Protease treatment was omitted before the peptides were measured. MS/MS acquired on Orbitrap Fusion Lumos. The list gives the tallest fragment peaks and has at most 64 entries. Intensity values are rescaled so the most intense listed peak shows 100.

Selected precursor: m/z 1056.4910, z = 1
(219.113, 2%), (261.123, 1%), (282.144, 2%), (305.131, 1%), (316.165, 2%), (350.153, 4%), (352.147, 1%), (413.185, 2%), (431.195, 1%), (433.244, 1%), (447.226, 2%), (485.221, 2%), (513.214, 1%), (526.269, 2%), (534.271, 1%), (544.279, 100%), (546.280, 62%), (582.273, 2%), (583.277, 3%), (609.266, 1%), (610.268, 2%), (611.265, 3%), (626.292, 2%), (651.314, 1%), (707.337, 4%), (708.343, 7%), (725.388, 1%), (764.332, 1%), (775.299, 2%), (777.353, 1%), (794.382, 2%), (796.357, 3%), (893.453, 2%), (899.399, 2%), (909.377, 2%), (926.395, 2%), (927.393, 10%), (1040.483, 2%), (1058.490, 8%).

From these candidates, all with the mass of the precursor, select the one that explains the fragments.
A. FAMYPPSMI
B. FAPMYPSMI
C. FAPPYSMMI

FAMYPPSMI, listed as A. Matched ions (b and y): 7 for A, 4 for B and 2 for C.

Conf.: 0.99
Assignments: b2 219.113, internal-YP 261.123, internal-PPS 282.144, b3 350.153, internal-PPSM 413.185, y4 447.226, a4 485.221, b4 513.214, y5-H2O 526.269, y5 544.279, a5 582.273, b5 610.268, y6 707.337